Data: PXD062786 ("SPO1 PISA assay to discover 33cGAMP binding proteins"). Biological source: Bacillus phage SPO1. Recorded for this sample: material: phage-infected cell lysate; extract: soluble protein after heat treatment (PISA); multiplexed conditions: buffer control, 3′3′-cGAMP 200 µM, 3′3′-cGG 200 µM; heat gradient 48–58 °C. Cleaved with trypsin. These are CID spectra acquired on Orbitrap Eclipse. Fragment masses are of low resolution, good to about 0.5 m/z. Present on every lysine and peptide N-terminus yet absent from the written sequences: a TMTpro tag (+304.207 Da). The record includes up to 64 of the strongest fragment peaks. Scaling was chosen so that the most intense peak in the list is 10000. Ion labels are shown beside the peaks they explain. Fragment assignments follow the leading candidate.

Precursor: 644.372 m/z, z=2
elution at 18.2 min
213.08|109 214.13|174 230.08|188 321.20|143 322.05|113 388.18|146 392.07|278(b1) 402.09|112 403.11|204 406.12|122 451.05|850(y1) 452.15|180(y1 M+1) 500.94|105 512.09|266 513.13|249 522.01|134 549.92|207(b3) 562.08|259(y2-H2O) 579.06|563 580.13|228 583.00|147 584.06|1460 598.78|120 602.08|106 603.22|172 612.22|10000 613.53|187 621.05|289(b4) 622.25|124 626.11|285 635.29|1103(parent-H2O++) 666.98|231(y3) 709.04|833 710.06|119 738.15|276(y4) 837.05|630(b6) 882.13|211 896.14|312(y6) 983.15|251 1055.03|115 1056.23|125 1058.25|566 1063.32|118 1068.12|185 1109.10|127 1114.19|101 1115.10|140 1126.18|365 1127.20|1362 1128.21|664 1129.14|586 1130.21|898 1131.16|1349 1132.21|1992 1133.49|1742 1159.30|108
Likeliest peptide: SGTASEK (45%)
Observed mass: 1286.729 Da